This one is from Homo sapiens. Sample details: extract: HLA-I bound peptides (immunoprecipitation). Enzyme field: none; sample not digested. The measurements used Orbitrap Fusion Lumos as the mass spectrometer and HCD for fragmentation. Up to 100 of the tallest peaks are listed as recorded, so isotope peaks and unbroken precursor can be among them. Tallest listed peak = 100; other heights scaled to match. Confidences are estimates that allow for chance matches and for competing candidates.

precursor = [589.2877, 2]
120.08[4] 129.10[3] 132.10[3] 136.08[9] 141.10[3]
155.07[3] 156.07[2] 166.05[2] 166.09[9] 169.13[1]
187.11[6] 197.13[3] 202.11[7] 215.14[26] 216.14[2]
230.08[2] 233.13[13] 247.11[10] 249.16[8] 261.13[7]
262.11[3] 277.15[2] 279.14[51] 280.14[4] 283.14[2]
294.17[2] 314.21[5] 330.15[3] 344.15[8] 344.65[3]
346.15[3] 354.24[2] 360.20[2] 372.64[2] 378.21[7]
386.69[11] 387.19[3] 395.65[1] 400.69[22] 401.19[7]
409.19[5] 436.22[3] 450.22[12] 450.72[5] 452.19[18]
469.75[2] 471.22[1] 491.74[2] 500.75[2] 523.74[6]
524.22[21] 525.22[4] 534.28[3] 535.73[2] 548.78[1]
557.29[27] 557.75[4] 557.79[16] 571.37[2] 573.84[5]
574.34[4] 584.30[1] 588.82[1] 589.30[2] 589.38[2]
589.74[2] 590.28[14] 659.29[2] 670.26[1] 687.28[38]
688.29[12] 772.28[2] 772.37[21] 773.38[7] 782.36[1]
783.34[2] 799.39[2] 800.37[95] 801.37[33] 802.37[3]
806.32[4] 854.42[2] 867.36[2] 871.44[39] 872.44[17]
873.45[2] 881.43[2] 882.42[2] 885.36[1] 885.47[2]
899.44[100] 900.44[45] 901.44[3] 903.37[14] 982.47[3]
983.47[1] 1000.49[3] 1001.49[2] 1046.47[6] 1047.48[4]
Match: RHDDYLVM[Oxidation]L
Match confidence: 99%
PTMs: oxidation on M8; Intensity explained: 79%; Cleavages seen: 7 of 8; Protein match: RNA transcription, translation and transport factor protein (RTRAF, Q9Y224); Protein positions: 145-153; Order taken from the database: R1-H2
Peak identities: 132.10: y1, 136.08: immonium Y, 215.14: y2-CH4SO, 216.14: y2-CH4SO isotope, 247.11: internal VM[Oxidation], 249.16: internal YL-CO, 261.13: y2-H2O, 277.15: internal YL, 279.14: y2, 280.14: y2 isotope, 294.17: b2, 314.21: y3-CH4SO, 344.15: b5++, 344.65: b5++ isotope, 360.20: y3-H2O, 378.21: y3, 400.69: b6++, 401.19: b6++ isotope, 409.19: b3, 450.22: b7++, 450.72: b7++ isotope, 523.74: b8++, 524.22: b4, 525.22: b4 isotope, 557.29: p-CH4SO++, 557.79: p-CH4SO++ isotope, 659.29: a5, 670.26: b5-NH3, 687.28: b5, 688.29: b5 isotope, 772.37: a6, 773.38: a6 isotope, 782.36: b6-H2O, 783.34: b6-NH3, 800.37: b6, 801.37: b6 isotope, 802.37: b6 2nd isotope, 871.44: a7, 872.44: a7 isotope, 873.45: a7 2nd isotope, 881.43: b7-H2O, 882.42: b7-NH3, 899.44: b7, 900.44: b7 isotope, 901.44: b7 2nd isotope, 982.47: b8-CH4SO, 983.47: b8-CH4SO isotope, 1046.47: b8, 1047.48: b8 isotope